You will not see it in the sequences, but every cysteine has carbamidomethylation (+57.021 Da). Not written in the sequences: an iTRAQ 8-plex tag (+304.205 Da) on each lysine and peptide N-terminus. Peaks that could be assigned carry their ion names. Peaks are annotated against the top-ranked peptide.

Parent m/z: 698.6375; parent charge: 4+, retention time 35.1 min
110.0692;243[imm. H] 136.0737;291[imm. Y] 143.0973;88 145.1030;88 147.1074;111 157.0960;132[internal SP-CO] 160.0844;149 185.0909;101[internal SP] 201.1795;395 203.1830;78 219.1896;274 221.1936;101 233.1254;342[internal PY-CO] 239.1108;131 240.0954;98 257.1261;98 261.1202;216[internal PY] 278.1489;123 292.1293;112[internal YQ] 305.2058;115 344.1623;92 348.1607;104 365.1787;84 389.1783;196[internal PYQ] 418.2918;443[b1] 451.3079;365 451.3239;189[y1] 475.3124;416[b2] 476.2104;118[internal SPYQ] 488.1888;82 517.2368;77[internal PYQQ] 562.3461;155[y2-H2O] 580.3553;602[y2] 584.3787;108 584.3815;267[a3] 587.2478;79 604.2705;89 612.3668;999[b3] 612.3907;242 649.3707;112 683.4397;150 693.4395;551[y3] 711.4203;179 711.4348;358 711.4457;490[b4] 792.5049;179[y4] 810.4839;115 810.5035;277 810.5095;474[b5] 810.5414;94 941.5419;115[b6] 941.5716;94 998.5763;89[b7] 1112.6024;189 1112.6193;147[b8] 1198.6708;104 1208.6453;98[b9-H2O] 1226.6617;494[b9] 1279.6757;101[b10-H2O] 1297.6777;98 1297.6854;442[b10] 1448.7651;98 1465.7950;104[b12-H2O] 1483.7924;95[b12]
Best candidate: LGHVVMGNNAVSPYQQVIEK
Confidence: 99%
Modifications: only the fixed ones | Molecular formula: C110[13C]14H203N33[15N]2O35S | Calculated mass: 2790.5312 Da | Bond coverage: 15 of 19 | Taxon: Mus musculus

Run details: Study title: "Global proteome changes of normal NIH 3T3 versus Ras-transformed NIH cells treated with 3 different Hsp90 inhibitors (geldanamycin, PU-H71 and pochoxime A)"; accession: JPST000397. This sample is of Mus musculus origin. The sample: material: cultured fibroblast cells; time: 24 h treatment; medium: DMEM with 10% fetal bovine serum; mixed in run: normal NIH-3T3 and Ras-transformed NIH-3T3 cells treated with vehicle (DMSO), geldanamycin, PU-H71 or pochoxime A. Protease used: trypsin. MS instrument: TripleTOF 5600.